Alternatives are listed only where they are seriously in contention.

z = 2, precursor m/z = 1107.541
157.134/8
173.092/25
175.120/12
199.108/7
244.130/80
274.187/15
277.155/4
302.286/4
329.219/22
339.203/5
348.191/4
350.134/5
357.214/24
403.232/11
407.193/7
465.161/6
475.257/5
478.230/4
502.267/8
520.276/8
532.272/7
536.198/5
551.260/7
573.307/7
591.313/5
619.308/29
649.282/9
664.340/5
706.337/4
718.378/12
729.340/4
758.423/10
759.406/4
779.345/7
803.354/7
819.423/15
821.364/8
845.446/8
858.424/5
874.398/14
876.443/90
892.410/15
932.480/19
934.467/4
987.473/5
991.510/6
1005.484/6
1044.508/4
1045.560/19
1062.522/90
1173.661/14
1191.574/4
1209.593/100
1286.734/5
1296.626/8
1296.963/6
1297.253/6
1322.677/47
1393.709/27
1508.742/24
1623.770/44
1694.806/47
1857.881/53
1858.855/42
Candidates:
1) TAAIYADDALFWGTVSEEVR - 99%
Modifications: none
Chemical formula: C100H148N24O33
Intensity explained: 80%
Cleavages seen: 18 of 19
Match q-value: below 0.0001
Observed mass: 2213.067 Da
Assignments: b2 173.092, y1 175.120, b3 244.130, y2 274.187, IY internal 277.155, a4 329.219, b4-H2O 339.203, AIY internal 348.191, YAD internal 350.134, b4 357.214, y3 403.232, YADD internal 465.161, b5-H2O 502.267, b5 520.276, y4 532.272, b6-H2O 573.307, b6 591.313, y5 619.308, b7 706.337, y6 718.378, b8-H2O 803.354, y7 819.423, b8 821.364, y8-H2O 858.424, b9-H2O 874.398, y8 876.443, b9 892.410, b10-H2O 987.473, b10 1005.484, y9-H2O 1044.508, y9 1062.522, y10-H2O 1191.574, y10 1209.593, y11 1322.677, y12 1393.709, y13 1508.742, y14 1623.770, y15 1694.806, y16 1857.881

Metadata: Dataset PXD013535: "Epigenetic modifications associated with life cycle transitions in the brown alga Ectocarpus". The sample originates from Ectocarpus siliculosus. Conditions of this sample: strain: Ec32; material: histones from isolated nuclei; extract: acid-extracted histones, SDS-PAGE gel band, protease digest. Digested with trypsin. The instrument in this experiment was Q Exactive HF-X; ions were fragmented by HCD.